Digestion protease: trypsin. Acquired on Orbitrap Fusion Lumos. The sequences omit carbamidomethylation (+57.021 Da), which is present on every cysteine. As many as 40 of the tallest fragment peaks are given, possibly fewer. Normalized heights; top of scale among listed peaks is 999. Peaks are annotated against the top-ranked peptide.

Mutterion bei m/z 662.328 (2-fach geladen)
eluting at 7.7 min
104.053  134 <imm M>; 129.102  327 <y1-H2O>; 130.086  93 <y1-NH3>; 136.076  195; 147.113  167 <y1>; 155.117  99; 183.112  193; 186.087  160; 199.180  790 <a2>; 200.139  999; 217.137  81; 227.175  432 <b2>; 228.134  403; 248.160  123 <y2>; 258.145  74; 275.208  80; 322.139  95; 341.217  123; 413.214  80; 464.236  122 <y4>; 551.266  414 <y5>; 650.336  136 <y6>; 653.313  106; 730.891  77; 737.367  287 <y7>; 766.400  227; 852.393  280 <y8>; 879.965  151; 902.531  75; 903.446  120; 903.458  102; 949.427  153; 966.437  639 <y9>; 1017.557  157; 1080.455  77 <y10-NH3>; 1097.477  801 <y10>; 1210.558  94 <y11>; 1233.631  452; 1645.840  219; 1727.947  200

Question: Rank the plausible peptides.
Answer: LLMNDSVSSETK
Conf.: 99%
Another precursor seems to contribute: NLLNANLSEDEKEQLKK/3 at m/z 662.69, with 228.134 -> b2 | 275.208 -> y2 | 341.217 -> b3 | 902.531 -> y7 | 1017.557 -> y8 | 1233.631 -> y10 | 1645.840 -> y14